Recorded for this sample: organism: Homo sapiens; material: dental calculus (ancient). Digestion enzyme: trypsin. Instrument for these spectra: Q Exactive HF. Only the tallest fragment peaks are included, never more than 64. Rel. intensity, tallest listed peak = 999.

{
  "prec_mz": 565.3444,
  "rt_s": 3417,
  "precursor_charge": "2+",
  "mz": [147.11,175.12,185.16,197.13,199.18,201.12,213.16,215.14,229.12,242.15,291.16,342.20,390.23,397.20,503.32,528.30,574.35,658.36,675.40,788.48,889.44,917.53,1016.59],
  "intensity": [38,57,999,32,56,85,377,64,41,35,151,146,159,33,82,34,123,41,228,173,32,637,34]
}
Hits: {"LVELTALVGSK": 0.99}
Modifications: none | Formula: C51H92N12O16 | Calculated mass: 1128.6754 Da | Error: -1.0 ppm | Explained intensity: 92% | Backbone bonds with an ion: 9 of 10
Marked peaks:
y1: 147.11
y3: 291.16
y4: 390.23
y5: 503.32
y6: 574.35
y7: 675.40
y8: 788.48
y9: 917.53
y10: 1016.59
b2: 213.16
b3: 342.20
a2: 185.16
int(LT-H2O): 197.13
int(VE-CO): 201.12
int(LT): 215.14
int(VE): 229.12